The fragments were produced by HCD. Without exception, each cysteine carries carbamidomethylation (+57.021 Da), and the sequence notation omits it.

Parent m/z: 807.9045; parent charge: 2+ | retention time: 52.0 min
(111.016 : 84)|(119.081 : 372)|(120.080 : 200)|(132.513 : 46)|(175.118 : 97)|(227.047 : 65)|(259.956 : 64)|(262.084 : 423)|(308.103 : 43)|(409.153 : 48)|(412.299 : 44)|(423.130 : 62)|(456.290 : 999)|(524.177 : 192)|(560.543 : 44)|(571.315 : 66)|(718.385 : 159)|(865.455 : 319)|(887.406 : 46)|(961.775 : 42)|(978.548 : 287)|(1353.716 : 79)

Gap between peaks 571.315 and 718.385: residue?
With a residue mass of 147.068, phenylalanine (F) matches the gap of 147.070.

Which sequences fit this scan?
1. TCFDILFFDPAIR (0.99)

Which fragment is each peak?
y1 175.118, y4 456.290, y5 571.315, y6 718.385, y7 865.455, y8 978.548, y11 1353.716, b2 262.084, b3 409.153, b4 524.177, internal CF 308.103, internal CFD 423.130, immonium F 120.080

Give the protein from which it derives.
Biotinidase (BTD, P43251), residues 244 to 256.

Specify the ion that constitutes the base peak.
m/z 456.290 is due to y4, that is, the last 4 residues (PAIR), charge 1+.